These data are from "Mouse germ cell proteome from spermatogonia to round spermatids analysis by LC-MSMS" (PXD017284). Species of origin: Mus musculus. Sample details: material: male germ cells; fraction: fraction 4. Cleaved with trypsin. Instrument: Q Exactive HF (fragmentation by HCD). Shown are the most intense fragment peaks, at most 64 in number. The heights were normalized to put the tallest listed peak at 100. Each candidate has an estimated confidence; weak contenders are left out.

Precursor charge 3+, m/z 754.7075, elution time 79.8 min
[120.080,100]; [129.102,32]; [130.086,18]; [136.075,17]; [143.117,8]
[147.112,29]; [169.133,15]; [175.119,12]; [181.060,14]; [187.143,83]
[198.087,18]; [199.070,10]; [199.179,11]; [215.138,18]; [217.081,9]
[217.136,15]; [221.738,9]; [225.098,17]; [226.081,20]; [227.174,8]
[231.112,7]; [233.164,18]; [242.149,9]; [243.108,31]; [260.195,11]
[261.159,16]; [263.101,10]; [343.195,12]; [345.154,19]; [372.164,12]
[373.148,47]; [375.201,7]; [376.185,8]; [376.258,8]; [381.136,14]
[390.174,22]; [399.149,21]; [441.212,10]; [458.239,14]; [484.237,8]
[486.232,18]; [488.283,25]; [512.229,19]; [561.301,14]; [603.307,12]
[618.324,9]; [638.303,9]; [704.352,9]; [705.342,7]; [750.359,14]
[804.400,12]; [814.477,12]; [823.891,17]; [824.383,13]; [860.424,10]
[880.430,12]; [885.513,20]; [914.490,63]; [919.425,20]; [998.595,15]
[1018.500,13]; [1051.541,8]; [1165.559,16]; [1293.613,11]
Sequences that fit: {"QNFLLFDMTTHPLTN[+0.9840]NNIK": "85%", "QNFLLFDMTTHPLTNNN[+0.9840]IK": "5%", "QNFLLFDMTTHPLTNN[+0.9840]NIK": "5%"}
PTMs: deamidation on N15
Intensity explained: 64%
Backbone bonds with an ion: 12 of 18
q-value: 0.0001
Precursor neutral mass: 2261.101 Da
Annotation under the best match: 120.08 is immonium F, 187.14 is int LT-CO, 914.49 is y8, 373.15 is b3-NH3, 129.10 is y1-H2O, 243.11 is b2, 147.11 is y1, 488.28 is y4, 390.17 is b3, 226.08 is b2-NH3, 233.16 is int FL-CO, 130.09 is y1-NH3, 486.23 is b4-NH3, 215.14 is int LT, 225.10 is b2-H2O, 823.89 is y14++, 261.16 is int FL, 750.36 is y13++, 372.16 is b3-H2O, 880.43 is y15++, 603.31 is y5, 199.18 is int LL-CO, 260.20 is y2, 860.42 is b7-H2O, 263.10 is int FD, 199.07 is int TN[+0.9840]-H2O, 618.32 is y11-H2O++, 704.35 is y6, 217.08 is int TN[+0.9840], 227.17 is int LL, 376.19 is int LFD, 1051.54 is y9, 375.20 is int NFL